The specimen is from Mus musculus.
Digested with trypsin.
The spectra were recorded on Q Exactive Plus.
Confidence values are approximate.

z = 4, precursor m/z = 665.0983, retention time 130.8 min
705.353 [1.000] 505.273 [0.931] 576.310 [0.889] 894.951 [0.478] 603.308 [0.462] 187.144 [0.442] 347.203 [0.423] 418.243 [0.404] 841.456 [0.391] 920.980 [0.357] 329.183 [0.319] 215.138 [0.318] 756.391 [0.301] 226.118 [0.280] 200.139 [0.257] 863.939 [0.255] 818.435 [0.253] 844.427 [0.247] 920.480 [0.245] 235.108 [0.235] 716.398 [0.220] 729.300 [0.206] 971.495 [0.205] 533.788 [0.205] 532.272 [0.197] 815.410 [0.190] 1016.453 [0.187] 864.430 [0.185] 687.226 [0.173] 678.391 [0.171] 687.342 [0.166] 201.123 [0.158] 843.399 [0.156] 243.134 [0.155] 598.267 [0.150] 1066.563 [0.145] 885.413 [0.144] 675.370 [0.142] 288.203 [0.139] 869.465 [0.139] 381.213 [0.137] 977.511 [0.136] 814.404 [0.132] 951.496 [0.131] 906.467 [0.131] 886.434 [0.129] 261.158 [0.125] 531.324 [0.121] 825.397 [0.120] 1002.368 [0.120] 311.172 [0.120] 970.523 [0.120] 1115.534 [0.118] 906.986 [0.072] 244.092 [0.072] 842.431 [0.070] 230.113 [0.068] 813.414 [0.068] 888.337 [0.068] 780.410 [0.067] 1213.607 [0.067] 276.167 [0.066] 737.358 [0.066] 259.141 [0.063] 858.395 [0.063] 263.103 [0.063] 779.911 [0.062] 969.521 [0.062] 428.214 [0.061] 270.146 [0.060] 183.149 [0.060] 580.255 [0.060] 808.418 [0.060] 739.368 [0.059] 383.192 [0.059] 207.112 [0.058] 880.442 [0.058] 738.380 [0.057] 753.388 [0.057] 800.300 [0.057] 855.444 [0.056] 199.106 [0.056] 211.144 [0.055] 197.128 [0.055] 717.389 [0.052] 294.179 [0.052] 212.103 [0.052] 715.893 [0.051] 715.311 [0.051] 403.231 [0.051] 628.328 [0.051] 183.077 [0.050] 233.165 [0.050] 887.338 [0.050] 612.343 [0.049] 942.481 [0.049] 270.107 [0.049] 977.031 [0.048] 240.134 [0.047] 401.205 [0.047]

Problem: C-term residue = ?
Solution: That is arginine (R).

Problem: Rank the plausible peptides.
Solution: AKEPTTQITEEVRDQLLEASAATR [confident]

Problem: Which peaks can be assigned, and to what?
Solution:
internal IT-CO 187.144
internal IT-H2O 197.128
internal PT 199.106
b2 200.139
internal TQ-H2O 212.103
internal IT 215.138
internal TQ 230.113
internal LE 243.134
internal DQ 244.092
y2-NH3 259.141
y2 276.167
b3-H2O 311.172
b3 329.183
y3 347.203
y8-NH3++ 401.205
y4 418.243
internal PTTQ 428.214
y5 505.273
y6 576.310
b6 628.328
y7-H2O 687.342
y7 705.353
b7-H2O 738.380
b7-NH3 739.368
b7 756.391
y14++ 779.911
y14++ isotope 780.410
y8 818.435
y15++ 844.427
b15++ 863.939
b8 869.465
y16-NH3++ 886.434
y16++ 894.951
b16++ 920.480
b16++ isotope 920.980
y17-H2O++ 942.481
y17++ 951.496
b9 970.523
b17++ 977.031